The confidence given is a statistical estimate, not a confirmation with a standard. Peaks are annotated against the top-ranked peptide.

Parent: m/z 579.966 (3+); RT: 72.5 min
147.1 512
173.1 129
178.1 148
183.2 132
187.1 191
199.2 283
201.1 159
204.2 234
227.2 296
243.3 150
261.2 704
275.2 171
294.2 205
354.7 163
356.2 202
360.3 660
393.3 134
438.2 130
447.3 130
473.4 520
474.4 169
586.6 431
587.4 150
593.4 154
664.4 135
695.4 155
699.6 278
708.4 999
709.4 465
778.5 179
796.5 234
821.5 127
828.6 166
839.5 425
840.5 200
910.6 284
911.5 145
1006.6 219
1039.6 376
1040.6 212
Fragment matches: 147.1: y(1) +K, 204.2: y(2) +G, 261.2: y(3) +G, 360.3: y(4) +V, 473.4: y(5) +I, 586.6: y(6) +I, 699.6: y(7) +L, 828.6: y(8) +E, 199.2: b(2) +TP, 393.3: b(3) +H(cam), 593.4: b(5) +AE, 708.4: b(6) +D, 354.7: b(6)^2, 839.5: b(7) +M, 910.6: b(8) +A, 1039.6: b(9) +E, 796.5: b(15)^2, 187.1: y(2)-NH3, 243.3: y(3)-H2O, 664.4: y(13)-H2O^2, 821.5: b(7)-H2O, 474.4: y(5) iso1, 587.4: y(6) iso1, 709.4: b(6) iso1, 840.5: b(7) iso1, 911.5: b(8) iso1, 1040.6: b(9) iso1
Best hit: TPH(cam)AEDMAELIIVGGK
Certainty: likely, 70%
Could also be: (cam)-TPHAEDMAELIIVGGK - long shot, 15%; something else - long shot, 15%
Precursor neutral mass: 1736.876 Da

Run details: The digest was prepared with trypsin. The fragmentation method was HCD. Low-resolution MS/MS; allow 0.5 m/z on fragment masses.